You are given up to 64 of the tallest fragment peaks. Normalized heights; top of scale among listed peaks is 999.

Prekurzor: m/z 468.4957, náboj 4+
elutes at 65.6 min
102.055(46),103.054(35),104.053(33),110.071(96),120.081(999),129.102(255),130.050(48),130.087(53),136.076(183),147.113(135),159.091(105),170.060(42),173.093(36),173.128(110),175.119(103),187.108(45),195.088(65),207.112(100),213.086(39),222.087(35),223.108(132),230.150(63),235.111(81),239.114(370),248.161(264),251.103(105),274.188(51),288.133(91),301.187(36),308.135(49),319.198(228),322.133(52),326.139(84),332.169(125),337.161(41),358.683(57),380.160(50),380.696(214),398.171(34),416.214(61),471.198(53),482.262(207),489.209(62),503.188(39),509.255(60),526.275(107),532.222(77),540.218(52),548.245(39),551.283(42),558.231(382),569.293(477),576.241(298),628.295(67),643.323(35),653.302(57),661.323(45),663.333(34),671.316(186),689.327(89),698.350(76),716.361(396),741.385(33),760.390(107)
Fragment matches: 175.119 -> y1 +R, 526.275 -> y4 +HVD, 663.333 -> y5 +H, 332.169 -> y5 2+, 760.390 -> y6 +P, 380.696 -> y6 2+, 509.255 -> y8 2+ +WA, 130.050 -> b1 +(ac)-S, 416.214 -> b4 +GTK, 628.295 -> b6 +PD, 741.385 -> b7 +I, 102.055 -> a1, 110.071 -> imm H, 159.091 -> imm W
What it could be:
1) (ac)-SGTKPDILWAPHHVDR: 0.98
PTMs: acetylation on the N-terminus | Chemical formula: C84H127N25O24 | Precursor error: +2.7 ppm | Matched intensity: 16% | Cleavages seen: 9 of 15 | Taxon: Homo sapiens | Observed mass: 1869.954 Da

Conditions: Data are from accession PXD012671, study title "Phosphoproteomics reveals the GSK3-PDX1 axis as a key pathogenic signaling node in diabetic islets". The study covers Homo sapiens and Mus musculus. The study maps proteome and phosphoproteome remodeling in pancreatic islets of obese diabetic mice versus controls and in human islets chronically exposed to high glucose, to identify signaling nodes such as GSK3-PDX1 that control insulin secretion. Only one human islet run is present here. For digestion, trypsin was used. Mass spectrometer Q Exactive, fragmentation HCD.